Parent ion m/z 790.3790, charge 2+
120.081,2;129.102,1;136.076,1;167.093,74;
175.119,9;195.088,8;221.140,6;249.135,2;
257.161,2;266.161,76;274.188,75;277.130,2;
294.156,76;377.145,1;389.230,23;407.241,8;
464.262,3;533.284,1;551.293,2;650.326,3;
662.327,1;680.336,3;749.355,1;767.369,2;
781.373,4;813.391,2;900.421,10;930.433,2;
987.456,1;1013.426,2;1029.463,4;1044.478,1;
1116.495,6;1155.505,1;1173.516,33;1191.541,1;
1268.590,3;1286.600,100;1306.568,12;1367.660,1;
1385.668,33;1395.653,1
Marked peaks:
- 175.119: y_1 +R
- 274.188: y_2 +V
- 650.326: y_6
- 813.391: y_7 +Y
- 900.421: y_8 +S
- 1029.463: y_9 +E
- 1116.495: y_10 +S
- 1173.516: y_11 +G
- 1286.600: y_12 +L
- 1385.668: y_13 +V
- 294.156: b_2 +H[Carbamidomethyl]V
- 407.241: b_3 +L
- 464.262: b_4 +G
- 551.293: b_5 +S
- 680.336: b_6 +E
- 767.369: b_7 +S
- 930.433: b_8 +Y
- 987.456: b_9 +G
- 1044.478: b_10 +G
- 1191.541: b_11 +F
- 1306.568: b_12 +D
- 257.161: y_2-NH3
- 1155.505: y_11-H2O
- 1268.590: y_12-H2O
- 1367.660: y_13-H2O
- 389.230: b_3-H2O
- 533.284: b_5-H2O
- 662.327: b_6-H2O
- 749.355: b_7-H2O
- 167.093: a_1
- 266.161: a_2
- 781.373: p-H2O^2
- 377.145: int(GGFD)
- 120.081: immonium F
- 136.076: immonium Y
Sequence: H[Carbamidomethyl]VLGSESYGGFDVR - 0.90
PTMs: carbamidomethylation on H1 | Molecular formula: C69H102N20O23 | Monoisotopic mass: 1578.7427 Da | Precursor mass error: +0.5 ppm | Share of listed intensity explained: 96% | Cleavages seen: 13 of 13 | Precursor neutral mass: 1578.743 Da | Order taken from the database: none

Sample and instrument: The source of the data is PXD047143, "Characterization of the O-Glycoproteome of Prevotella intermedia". The biological material was derived from Prevotella intermedia ATCC 25611 = DSM 20706. Recorded for this sample: strain: ATCC 25611. The proteins underwent trypsin digestion. Acquisition instrument: Orbitrap Fusion Lumos.